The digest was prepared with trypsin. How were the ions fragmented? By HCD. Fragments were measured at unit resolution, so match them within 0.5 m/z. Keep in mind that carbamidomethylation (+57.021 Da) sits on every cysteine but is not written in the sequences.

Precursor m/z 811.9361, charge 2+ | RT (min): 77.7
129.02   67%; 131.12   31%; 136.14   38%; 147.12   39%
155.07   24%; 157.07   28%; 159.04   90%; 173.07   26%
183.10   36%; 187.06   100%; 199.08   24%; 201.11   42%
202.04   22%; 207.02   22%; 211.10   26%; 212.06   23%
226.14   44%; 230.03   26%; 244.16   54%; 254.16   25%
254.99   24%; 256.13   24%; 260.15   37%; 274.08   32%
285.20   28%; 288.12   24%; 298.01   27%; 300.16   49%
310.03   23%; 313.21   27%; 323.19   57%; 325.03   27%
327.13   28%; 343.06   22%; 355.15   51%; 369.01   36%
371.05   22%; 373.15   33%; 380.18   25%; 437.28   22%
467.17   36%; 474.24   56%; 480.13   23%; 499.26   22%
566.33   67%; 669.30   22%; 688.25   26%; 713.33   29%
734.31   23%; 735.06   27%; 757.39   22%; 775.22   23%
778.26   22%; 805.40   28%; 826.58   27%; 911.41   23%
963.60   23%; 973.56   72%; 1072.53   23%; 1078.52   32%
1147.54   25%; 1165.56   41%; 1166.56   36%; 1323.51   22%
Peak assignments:
147.12  y1
260.15  y2
373.15  y3
474.24  y4
805.40  y7
963.60  y9
1078.52  y10
1165.56  y11
1323.51  y13
187.06  b2
300.16  b3
129.02  y1-H2O
355.15  y3-H2O
1147.54  y11-H2O
159.04  a2
1166.56  y11 isotope
Proposed peptide: DALSASN(deam)GTFALTLLK [98%]
Mods: deamidation on N7
Formula: C72H119N17O25
Calculated monoisotopic mass: 1621.8563 Da
Explained intensity: 34%
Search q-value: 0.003